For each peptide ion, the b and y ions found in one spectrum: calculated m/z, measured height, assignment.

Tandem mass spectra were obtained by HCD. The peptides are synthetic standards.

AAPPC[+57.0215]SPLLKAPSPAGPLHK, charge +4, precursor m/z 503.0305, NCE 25
143.081 134 "b2"
147.113 180 "y1"
240.134 425 "b3"
247.658 108 "y4++"
276.169 195 "y5++"
284.172 188 "y2"
337.187 65 "b4"
360.214 1000 "y7++"
452.256 211 "y9++"
475.957 656 "y14+++"
487.775 138 "y10++"
497.218 234 "b5"
518.286 102 "b10++"
551.330 911 "y5"
551.822 214 "y11++"
553.805 443 "b11++"
584.250 361 "b6"
590.663 683 "y17+++"
608.364 398 "y12++"
622.367 502 "y6"
623.013 95 "y18+++"
645.847 805 "b13++"
664.906 168 "y13++"
713.432 832 "y14++"
719.420 434 "y7"
756.948 129 "y15++"
794.387 100 "b8"
806.452 74 "y8"
885.490 94 "y17++"
903.505 335 "y9"
907.471 105 "b9"
974.542 125 "y10"

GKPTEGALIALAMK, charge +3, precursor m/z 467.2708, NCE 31
147.113 432 "y1"
186.124 208 "b2"
278.153 230 "y2"
323.701 73 "y6++"
349.190 280 "y3"
462.274 437 "y4"
533.312 1000 "y5"
570.288 130 "b6"
607.844 55 "y12++"
641.325 363 "b7"
646.396 651 "y6"
754.409 470 "b8"
759.480 154 "y7"
938.531 48 "b10"

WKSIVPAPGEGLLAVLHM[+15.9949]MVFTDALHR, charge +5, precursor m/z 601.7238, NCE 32
175.119 200 "y1"
213.135 33 "y3++"
248.653 52 "y4++"
306.167 49 "y5++"
312.178 202 "y2"
315.182 61 "b2"
356.213 221 "b6++"
356.690 59 "y6++"
391.732 77 "b7++"
402.214 39 "b3"
425.262 173 "y3"
430.225 42 "y7++"
496.299 232 "y4"
515.298 51 "b4"
529.271 48 "y13+++"
545.279 47 "y9++"
552.950 105 "y14+++"
590.644 108 "y15+++"
611.326 304 "y5"
614.366 383 "b5"
618.797 81 "y10++"
647.346 94 "y17+++"
674.885 44 "b13++"
687.326 245 "y11++"
712.374 499 "y6"
741.719 1000 "y20+++"
743.868 175 "y12++"
782.456 605 "b7"
793.403 163 "y13++"
828.921 389 "y14++"
859.442 167 "y7"
885.463 317 "y15++"
958.510 119 "y8"
970.516 129 "y17++"
1063.548 99 "y19++"
1236.586 65 "y10"

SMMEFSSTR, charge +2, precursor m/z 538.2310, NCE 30
175.119 43 "y1"
219.080 398 "b2"
276.167 9 "y2"
350.120 60 "b3"
363.199 54 "y3"
429.195 76 "y7++"
450.231 244 "y4"
479.163 36 "b4"
597.299 642 "y5"
726.342 653 "y6"
857.382 1000 "y7"

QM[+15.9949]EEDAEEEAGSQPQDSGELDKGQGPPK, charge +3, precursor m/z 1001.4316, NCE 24
276.101 72 "b2"
341.218 43 "y3"
356.211 25 "y7++"
398.240 61 "y4"
405.144 28 "b3"
470.267 33 "y9++"
534.186 22 "b4"
534.788 17 "y10++"
563.299 33 "y11++"
583.320 27 "y6"
606.815 126 "y12++"
649.213 35 "b5"
664.328 81 "y13++"
711.415 63 "y7"
720.250 31 "b6"
728.357 20 "y14++"
776.884 1000 "y15++"
826.442 20 "y8"
840.913 103 "y16++"
884.429 126 "y17++"
912.940 500 "y18++"
948.458 396 "y19++"
978.336 23 "b8"
1012.980 290 "y20++"
1077.501 331 "y21++"
1107.378 37 "b9"
1125.590 17 "y11"
1142.022 265 "y22++"
1177.541 189 "y23++"
1212.622 37 "y12"
1235.054 194 "y24++"
1299.576 91 "y25++"
1322.469 22 "b12"
1327.649 16 "y13"
1364.097 96 "y26++"
1450.527 30 "b13"
1552.760 81 "y15"

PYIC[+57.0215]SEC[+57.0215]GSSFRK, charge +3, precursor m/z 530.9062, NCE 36
147.113 558 "y1"
261.123 1000 "b2"
374.207 270 "b3"
537.314 385 "y4"
609.255 245 "y10++"
621.270 608 "b5"
624.346 267 "y5"
681.368 833 "y6"
841.398 820 "y7"
970.441 295 "y8"
1057.473 435 "y9"
1217.504 392 "y10"